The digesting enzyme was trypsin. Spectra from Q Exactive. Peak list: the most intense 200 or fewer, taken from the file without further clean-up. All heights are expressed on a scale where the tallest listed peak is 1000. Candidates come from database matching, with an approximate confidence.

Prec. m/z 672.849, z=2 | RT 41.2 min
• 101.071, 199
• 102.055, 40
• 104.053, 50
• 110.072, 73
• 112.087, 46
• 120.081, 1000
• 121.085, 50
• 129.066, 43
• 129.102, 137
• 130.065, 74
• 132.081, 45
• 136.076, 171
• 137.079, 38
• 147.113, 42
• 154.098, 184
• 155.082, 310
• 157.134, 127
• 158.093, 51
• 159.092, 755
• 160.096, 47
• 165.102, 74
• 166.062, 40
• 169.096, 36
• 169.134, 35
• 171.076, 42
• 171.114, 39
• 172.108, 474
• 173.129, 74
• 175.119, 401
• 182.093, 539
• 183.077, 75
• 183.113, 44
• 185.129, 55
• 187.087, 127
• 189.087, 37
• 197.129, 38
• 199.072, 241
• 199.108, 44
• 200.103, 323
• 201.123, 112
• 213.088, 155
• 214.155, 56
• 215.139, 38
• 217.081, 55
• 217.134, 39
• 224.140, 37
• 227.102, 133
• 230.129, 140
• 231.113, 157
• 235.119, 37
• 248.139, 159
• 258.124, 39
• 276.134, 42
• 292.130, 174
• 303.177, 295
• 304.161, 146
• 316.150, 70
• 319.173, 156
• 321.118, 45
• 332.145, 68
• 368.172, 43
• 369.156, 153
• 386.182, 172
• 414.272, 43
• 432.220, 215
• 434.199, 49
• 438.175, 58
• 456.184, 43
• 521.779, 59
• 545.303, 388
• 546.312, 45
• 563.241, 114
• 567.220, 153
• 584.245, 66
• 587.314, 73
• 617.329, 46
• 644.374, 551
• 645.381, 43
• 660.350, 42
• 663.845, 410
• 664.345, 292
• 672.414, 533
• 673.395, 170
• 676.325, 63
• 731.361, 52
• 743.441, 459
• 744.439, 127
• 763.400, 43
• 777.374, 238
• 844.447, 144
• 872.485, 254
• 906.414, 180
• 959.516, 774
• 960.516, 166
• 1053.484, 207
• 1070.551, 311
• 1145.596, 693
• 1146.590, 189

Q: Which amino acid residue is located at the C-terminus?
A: R, arginine.

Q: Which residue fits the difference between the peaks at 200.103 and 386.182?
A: Between the peaks lies a gap of 186.079, matching tryptophan (W), for which the residue mass is 186.079.

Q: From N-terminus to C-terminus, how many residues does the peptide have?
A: Residue count: 12.

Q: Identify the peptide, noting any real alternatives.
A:
1. QAWSEVVLEGAR [very high, 99%]

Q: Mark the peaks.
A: a1 (101.071) | imm E (102.055) | imm R-NH3 (112.087) | internal GA (129.066) | y1-NH3 (158.093) | imm W (159.092) | imm W 13C (160.096) | a2 (172.108) | y1 (175.119) | b2-H2O (182.093) | b2-NH3 (183.077) | internal SE-CO (189.087) | internal SE-H2O (199.072) | b2 (200.103) | internal SE (217.081) | internal AW-CO (230.129) | internal AW (258.124) | y3 (303.177) | internal SEV (316.150) | b3-H2O (368.172) | b3-NH3 (369.156) | b3 (386.182) | y4 (432.220) | b4-NH3 (456.184) | y5 (545.303) | b5-H2O (584.245) | y6 (644.374) | y6 13C (645.381) | p-H2O(2+) (663.845) | p-H2O(2+) 13C (664.345) | y7 (743.441) | y7 13C (744.439) | y8 (872.485) | y9 (959.516) | y9 13C (960.516) | y10 (1145.596) | y10 13C (1146.590)

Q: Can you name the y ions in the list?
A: y1, y3, y4, y5, y6, y7, y8, y9 and y10.